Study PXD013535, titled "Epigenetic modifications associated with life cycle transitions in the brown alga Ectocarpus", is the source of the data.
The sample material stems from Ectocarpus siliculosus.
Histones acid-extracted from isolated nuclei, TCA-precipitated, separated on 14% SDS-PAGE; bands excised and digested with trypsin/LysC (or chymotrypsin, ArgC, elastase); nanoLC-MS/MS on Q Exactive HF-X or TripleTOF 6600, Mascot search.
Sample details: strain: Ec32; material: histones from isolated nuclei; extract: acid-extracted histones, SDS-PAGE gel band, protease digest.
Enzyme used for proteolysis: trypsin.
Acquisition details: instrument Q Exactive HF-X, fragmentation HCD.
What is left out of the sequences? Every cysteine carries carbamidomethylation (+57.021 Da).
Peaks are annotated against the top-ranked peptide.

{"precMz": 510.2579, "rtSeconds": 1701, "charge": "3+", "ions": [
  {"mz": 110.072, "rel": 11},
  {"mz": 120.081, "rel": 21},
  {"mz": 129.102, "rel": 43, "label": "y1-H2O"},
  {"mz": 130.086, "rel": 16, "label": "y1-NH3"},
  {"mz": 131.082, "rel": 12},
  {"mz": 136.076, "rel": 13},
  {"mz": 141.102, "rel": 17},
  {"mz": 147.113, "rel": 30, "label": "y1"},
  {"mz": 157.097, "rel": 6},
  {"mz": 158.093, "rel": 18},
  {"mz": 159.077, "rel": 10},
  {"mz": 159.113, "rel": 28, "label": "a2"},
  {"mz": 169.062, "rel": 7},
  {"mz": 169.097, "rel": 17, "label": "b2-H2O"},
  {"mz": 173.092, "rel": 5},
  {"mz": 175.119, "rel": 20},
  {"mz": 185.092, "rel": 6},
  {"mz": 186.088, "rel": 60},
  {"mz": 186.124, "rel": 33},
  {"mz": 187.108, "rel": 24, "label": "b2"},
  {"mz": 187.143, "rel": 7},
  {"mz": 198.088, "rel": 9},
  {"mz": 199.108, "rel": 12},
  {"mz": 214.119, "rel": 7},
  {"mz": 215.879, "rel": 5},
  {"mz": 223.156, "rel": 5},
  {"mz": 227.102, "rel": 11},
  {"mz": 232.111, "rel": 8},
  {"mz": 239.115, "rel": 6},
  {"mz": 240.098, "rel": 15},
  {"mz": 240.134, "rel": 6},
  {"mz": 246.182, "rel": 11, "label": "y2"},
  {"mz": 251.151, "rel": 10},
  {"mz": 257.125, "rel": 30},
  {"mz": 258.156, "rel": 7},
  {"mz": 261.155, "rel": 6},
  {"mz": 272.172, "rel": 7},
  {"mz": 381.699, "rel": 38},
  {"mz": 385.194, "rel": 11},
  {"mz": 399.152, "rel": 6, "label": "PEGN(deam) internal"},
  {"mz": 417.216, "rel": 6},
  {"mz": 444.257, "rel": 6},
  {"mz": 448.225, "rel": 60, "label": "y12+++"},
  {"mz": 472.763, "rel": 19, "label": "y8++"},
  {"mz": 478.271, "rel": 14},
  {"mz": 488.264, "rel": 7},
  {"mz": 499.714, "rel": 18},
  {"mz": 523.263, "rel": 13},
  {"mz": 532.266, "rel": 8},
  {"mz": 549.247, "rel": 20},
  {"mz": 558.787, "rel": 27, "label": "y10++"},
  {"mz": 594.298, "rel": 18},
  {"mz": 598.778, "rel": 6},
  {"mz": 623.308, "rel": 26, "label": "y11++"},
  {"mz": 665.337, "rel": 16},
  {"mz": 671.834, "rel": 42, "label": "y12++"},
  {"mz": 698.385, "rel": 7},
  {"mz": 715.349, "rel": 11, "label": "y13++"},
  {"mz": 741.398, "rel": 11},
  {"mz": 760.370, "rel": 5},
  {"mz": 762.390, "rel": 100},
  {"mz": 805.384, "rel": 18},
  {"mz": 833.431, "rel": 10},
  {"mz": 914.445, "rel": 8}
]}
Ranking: {"VSPEGN(deam)GREEQVVK": "good"}
Modifications: deamidation on N6
Chemical formula: C63H105N19O25
Precursor error: -0.7 ppm
Explained intensity: 33%
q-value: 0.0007
Protein: peptidylprolyl isomerase (Esi_0059_0047, D8LQ53)
Protein positions: 211-224
Observed mass: 1527.752 Da
Stretches of unproven order: G5-N6, G7-V12